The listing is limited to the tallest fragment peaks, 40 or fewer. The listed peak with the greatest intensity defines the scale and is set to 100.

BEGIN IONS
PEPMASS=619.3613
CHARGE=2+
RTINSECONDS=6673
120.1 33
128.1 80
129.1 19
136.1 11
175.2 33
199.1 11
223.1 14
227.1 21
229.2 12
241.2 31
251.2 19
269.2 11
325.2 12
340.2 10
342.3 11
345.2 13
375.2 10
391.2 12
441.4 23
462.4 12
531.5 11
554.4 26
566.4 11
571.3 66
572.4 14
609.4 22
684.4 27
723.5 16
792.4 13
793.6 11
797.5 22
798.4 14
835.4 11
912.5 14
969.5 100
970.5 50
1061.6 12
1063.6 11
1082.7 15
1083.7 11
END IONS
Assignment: (ac)-LLGDLLPEAVR (prob. 85%)
Intensity explained: 66%
Bond coverage: 8 of 10
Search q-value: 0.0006
Matched peaks: 969.5 (y9), 128.1 (a1), 571.3 (y5), 970.5 (y9 isotope), 175.2 (y1), 241.2 (a2), 684.4 (y6), 554.4 (b5), 441.4 (b4), 797.5 (y7), 251.2 (b2-H2O), 1082.7 (y10), 572.4 (y5 isotope), 912.5 (y8), 798.4 (y7 isotope), 345.2 (y3), 269.2 (b2), 1083.7 (y10 isotope), 1063.6 (b10)

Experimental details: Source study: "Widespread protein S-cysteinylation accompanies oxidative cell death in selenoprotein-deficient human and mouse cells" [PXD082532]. Species listed for the study: Homo sapiens and Mus musculus. The study asks whether disrupting selenocysteine metabolism upstream of GPX4 drives oxidative cell death, measuring protein S-cysteinylation. PSTK-knockout human HT-1080 cells and Txnrd1-knockout mouse Pfa1 cells were treated with or without buthionine sulfoximine to deplete glutathione, in the presence of liproxstatin-1, and cysteinylated, NEM-capped and unmodified cysteines were quantified in the same run. In situ TCA precipitation, lysis with NEM thiol blocking, acetone re-precipitation, in-gel trypsin digestion; C18 nanoLC 130-min gradient, Orbitrap Fusion Lumos with FAIMS (-40/-55/-70 V), DDA with HCD and ion-trap MS2. Conditions of this sample: extract: in-gel tryptic digest. The protease used was trypsin. Fragmentation was carried out by HCD, with Orbitrap Fusion Lumos as the instrument. Fragment tolerance: 0.5 m/z.